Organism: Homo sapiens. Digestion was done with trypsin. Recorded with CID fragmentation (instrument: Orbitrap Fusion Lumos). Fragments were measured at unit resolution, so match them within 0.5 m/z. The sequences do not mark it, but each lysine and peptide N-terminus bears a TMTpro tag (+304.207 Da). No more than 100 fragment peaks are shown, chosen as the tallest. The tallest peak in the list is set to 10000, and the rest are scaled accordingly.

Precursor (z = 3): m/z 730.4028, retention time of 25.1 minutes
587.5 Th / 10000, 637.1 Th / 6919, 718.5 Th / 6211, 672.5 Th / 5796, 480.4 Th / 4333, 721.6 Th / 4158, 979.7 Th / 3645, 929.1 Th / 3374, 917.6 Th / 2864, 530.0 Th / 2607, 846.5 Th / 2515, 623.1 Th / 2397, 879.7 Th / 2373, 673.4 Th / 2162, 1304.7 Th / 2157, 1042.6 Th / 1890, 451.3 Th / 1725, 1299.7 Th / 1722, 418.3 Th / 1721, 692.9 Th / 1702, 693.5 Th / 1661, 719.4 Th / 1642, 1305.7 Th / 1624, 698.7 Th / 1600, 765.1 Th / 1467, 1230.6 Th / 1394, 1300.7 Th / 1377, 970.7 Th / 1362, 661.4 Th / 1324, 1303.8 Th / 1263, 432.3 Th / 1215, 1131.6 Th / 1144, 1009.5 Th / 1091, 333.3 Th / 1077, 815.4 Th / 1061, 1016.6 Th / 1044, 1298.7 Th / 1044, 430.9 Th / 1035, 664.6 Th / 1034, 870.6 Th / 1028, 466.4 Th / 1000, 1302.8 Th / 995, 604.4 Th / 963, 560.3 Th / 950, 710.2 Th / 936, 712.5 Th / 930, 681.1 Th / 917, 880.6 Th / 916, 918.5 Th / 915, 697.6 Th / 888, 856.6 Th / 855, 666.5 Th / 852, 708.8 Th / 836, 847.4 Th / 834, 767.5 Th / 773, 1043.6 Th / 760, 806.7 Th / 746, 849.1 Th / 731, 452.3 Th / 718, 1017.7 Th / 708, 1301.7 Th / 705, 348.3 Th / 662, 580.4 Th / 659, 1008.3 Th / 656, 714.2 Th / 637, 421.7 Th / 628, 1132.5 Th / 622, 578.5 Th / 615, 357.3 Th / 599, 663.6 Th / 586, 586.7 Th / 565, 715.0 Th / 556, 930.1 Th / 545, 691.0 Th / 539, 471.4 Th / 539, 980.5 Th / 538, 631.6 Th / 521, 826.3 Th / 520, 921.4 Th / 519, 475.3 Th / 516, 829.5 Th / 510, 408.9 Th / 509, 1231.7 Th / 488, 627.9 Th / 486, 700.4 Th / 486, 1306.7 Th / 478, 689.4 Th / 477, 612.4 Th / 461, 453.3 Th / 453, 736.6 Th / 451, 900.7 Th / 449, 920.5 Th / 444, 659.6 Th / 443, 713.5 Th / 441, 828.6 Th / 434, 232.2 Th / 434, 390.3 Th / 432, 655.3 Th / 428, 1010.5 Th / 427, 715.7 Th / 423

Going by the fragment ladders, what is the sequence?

Precursor m/z = 730.4028, charge = 3+, neutral mass = 2188.187 Da.

The y series is read from the C-terminus and starts from water plus a proton (19.018):
y2 232.2: +213.2 = perhaps G + R, or N + V (order unknown)
y3 333.3: +101.1 = T
y4 432.3: +99.0 = V
y5 560.3: +128.0 = Q
y6 661.4: +101.1 = T
y7 718.5: +57.1 = G
y8 846.5: +128.0 = Q
y9 917.6: +71.1 = A
y10 1016.6: +99.0 = V
y11 1131.6: +115.0 = D
y12 1230.6: +99.0 = V
Difference between MH+ and the last y ion: 958.6 = residues not identified by this step

b ladder, read from the N-terminal end, beginning with a proton (1.007):
b2 475.3: +474.3 = perhaps A + V, or G + L/I, after taking off the terminal +304.21 (order unknown)
b3 612.4: +137.1 = H

From b 612.4, y 1230.6 and the neutral mass: 347.2 = residues not identified by this step

Partial sequence: {474.3}H{347.2}VDVAQGTQVT{213.2}.

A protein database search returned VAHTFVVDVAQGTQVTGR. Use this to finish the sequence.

The gap of 474.3 is [TMTpro]-VA, calculated 474.313.
The gap of 347.2 is TFV, calculated 347.185.
The gap of 213.2 is GR, calculated 213.123.
Total: 2188.193 Da calculated, 2188.187 Da from the precursor.

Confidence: 99%
Peak annotations:
ion	m/z
y2+	232.2
y3+	333.3
y4+	432.3
y5+	560.3
y6+	661.4
y7+	718.5
y8+	846.5
y9+	917.6
y10+	1016.6
y11+	1131.6
y12+	1230.6
b2+	475.3
b3+	612.4
b5++	430.9
b6++	480.4
b7++	530.0
b8++	587.5
b9++	637.1
b10++	672.5
b11++	736.6
b12++	765.1
b13++	815.4
b14++	879.7
b15++	929.1
b16++	979.7
b17++	1008.3
y7-H2O+	700.4
y8-NH3+	829.5
b14-H2O++	870.6
b16-H2O++	970.7
y7+ M+1	719.4
y8+ M+1	847.4
y9+ M+1	918.5
y10+ M+1	1017.7
y11+ M+1	1132.5
y12+ M+1	1231.7